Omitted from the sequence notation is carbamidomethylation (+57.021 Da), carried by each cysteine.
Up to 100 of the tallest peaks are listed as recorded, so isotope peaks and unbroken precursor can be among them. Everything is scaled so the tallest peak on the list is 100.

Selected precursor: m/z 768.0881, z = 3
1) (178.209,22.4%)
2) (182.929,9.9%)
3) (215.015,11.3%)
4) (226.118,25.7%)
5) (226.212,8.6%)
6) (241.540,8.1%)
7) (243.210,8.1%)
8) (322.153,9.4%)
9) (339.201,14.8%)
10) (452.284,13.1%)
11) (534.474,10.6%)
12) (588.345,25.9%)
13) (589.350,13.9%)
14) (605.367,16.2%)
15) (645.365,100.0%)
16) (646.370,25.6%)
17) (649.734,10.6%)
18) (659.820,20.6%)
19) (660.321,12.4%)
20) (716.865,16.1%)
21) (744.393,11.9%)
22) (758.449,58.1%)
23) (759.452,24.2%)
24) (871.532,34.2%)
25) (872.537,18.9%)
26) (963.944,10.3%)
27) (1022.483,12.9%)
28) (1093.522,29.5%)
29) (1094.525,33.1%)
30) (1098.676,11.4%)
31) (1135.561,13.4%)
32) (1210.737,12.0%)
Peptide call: GESLVHDGAGVAPGALLIGGTVVGR
Reliability: 0.90
Could also be: none
PTMs: none | Chemical formula: C100H168N30O32 | Calculated monoisotopic mass: 2301.2441 Da | Error: -0.7 ppm | Intensity explained: 73% | Backbone bonds with an ion: 7 of 24 | From protein: Nucleotidyl transferase (mpg1, I7G505) | Residues: 265-289 | Stretches of unproven order: G1-V11, P13-A15, G20-R25
What each peak is:
588.35 → y6
645.37 → y7
758.45 → y8
871.53 → y9
605.37 → y13^2
1022.48 → b11
1093.52 → b12
659.82 → b15^2
226.12 → internal APG
339.20 → internal PGAL
452.28 → internal PGALL
589.35 → y6 isotope
646.37 → y7 isotope
660.32 → b15^2 isotope
759.45 → y8 isotope
872.54 → y9 isotope
1094.53 → b12 isotope

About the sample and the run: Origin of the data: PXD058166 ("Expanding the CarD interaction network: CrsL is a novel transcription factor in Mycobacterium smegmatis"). Sample origin: Mycolicibacterium smegmatis. Sample conditions: material: cells; genotype: wild type (untagged); time: stationary phase (24 h); medium: Middlebrook 7H9 with 0.2% glycerol and 0.05% Tween 80; extract: anti-FLAG immunoprecipitation eluate. Proteolytic enzyme: trypsin. The instrument in this experiment was Orbitrap Fusion Lumos; ions were fragmented by HCD.